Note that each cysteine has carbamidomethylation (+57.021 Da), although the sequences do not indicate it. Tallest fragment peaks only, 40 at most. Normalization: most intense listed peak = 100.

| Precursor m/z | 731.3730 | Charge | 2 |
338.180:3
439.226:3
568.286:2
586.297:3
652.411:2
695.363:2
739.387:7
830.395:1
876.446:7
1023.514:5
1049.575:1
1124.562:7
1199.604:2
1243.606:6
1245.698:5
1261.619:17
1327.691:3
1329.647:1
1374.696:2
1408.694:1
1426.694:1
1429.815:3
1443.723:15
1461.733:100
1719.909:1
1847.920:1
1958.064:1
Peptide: SIHTFHGNFFVR, probability 99%
Mods: none | Theoretical neutral mass: 1460.7313 Da | Precursor mass error: +0.1 ppm | Bond coverage: 6 of 11 | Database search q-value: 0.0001 | Source protein: Protein transport protein Sec24A (Sec24a, Q3U2P1) | Species: Mus musculus | Precursor neutral mass: 1460.731 Da | Cleavage: one end was not made by the enzyme | Stretches of unproven order: G7-R12
Peaks accounted for: 739.387 y6, 876.446 y7, 1023.514 y8, 1124.562 y9, 1261.619 y10, 1374.696 y11, 338.180 b3, 439.226 b4, 586.297 b5, 1243.606 y10-H2O, 568.286 b5-H2O, 1461.733 prec

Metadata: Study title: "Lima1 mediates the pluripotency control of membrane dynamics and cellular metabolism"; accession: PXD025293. The sample under study is from Mus musculus. Sample details: treatment: proximity-dependent biotinylation of Lima1 interactors; extract: anti-biotin antibody enrichment of biotinylated peptides. Digestion protease: trypsin. The data come from timsTOF Pro. Where isotope peaks gave a fragment's charge, it was converted to its singly charged m/z.